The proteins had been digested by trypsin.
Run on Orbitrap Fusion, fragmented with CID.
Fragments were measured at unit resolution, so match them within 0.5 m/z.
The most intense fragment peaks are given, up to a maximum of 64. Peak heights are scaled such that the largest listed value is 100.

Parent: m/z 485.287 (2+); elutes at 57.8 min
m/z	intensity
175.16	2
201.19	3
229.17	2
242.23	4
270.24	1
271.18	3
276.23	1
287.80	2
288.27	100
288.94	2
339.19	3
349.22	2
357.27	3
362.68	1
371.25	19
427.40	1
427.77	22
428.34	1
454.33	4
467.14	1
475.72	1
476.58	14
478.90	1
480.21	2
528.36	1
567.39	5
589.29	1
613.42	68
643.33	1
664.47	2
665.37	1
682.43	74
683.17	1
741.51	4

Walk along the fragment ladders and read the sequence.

The precursor, m/z 485.287 with charge state 2+, has neutral mass 968.559 Da.

Stepping through the y ions from the C-terminus, beginning from water plus a proton (19.018):
y1 175.16: +156.14 = R
y2 288.27: +113.11 = L/I
y ion 613.42: +325.15 = residues not identified by this step
y ion 741.51: +128.09 = K/Q
From the end of the y ladder to the whole peptide (MH+): 228.06 = maybe D + L/I, or E + V, or M + P, or N + N; order not shown

The b ions, taken from the N-terminus, build up from a proton (1.007):
b ion 357.27: +356.26 = residues not identified by this step
b ion 454.33: +97.06 = P
b ion 567.39: +113.06 = L/I
b ion 682.43: +115.04 = D
From the final b ion to the full peptide (MH+, water subtracted): 269.13 = maybe L/I + R; order not shown

Combined: (228.06 Da)(K/Q)PLDLR. These steps give only the mass of each gap. Any L could be I.

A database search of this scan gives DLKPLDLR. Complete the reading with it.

Gap 228.06 -> DL (228.111)
The whole peptide comes to 968.565 Da, against 968.559 measured.

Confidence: almost certain, 99%
Assignments: 175.16 y1, 201.19 a2, 271.18 y2-17, 288.27 y2, 339.19 b3-18, 357.27 b3, 371.25 y6^2+, 427.77 y7^2+, 454.33 b4, 476.58 p-18^2+, 567.39 b5, 613.42 y5, 664.47 b6-18, 682.43 b6, 741.51 y6